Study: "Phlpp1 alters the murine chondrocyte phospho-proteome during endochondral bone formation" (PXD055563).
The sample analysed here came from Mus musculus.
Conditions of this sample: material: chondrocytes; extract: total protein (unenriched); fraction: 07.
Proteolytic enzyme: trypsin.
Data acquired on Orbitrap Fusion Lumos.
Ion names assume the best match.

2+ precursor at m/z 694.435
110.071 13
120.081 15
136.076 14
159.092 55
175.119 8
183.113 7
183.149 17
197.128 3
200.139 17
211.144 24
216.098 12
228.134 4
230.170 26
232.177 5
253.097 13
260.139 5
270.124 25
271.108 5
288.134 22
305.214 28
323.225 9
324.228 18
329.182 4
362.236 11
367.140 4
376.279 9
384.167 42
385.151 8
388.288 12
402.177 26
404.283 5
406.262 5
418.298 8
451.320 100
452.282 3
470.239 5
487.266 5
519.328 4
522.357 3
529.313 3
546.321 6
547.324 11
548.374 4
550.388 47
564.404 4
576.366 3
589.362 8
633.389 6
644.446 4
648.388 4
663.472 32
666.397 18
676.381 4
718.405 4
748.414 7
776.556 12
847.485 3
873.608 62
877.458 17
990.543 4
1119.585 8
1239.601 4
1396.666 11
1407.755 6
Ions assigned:
y(1)+: 451.320
y(2)+: 550.388
y(3)+: 663.472
y(4)+: 776.556
y(5)+: 873.608
b(2)+: 288.134
b(3)+: 402.177
b(2)-H2O+: 270.124
b(3)-H2O+: 384.167
b(3)-NH3+: 385.151
a(2)+: 260.139
int. IP-CO: 183.149
int. NI-CO: 200.139
int. IP: 211.144
int. TN: 216.098
int. NI: 228.134
int. IPL: 324.228
int. TNI: 329.182
immonium W: 159.092
intact tag: 305.214
Top candidate: WTNIPLLVK[TMTpro] (confidence 0.99)
Mods: a TMTpro tag on K9
Molecular formula: C61[13C]7H111N13[15N]2O15
Matched intensity: 62%
Bond coverage: 7 of 8
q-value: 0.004
Precursor neutral mass: 1386.855 Da